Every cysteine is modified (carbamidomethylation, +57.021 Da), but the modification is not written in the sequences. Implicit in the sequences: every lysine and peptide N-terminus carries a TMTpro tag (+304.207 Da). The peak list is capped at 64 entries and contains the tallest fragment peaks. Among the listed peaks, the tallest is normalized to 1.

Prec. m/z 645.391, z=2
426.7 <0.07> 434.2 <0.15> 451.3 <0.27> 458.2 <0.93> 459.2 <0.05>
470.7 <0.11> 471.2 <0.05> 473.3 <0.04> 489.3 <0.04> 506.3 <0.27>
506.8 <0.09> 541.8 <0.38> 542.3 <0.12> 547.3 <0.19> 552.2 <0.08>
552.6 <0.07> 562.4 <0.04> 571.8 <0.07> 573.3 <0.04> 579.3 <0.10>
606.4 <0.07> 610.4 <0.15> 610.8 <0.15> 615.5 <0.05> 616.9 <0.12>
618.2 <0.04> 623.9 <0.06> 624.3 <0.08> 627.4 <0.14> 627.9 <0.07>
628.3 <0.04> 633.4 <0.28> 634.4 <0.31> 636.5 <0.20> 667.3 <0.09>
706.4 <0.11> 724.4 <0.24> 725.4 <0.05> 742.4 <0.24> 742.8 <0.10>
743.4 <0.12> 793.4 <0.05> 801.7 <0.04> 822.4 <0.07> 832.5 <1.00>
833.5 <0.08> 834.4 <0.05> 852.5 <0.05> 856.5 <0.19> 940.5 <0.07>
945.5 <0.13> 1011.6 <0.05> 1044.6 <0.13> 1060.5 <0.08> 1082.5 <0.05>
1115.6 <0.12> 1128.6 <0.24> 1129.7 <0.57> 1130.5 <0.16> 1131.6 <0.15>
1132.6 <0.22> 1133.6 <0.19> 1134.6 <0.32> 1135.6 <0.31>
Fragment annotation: 458.2 = y4, 573.3 = y5 +D, 856.5 = y8 +LVA, 434.2 = b1 +E, 547.3 = b2 +L, 832.5 = b5 +VAD, 945.5 = b6 +L, 1044.6 = b7 +V, 1115.6 = b8 +A, 636.5 = p-H2O++, 459.2 = y4 13C, 833.5 = b5 13C
Hits: {"ELVADLVAR": "99%"}
Chemical formula: C51[13C]7H101N13[15N]2O17 | Theoretical neutral mass: 1288.7675 Da | Precursor neutral mass: 1288.767 Da

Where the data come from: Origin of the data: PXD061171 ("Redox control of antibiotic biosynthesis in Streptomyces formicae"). Sample from Streptomyces formicae. Experimental condition: material: whole-cell biomass; medium: SFM agar; time: 5 days growth. The digesting enzyme was trypsin. Instrument = Orbitrap Eclipse; fragmentation = CID. The fragment scans are low resolution (about ±0.5 m/z).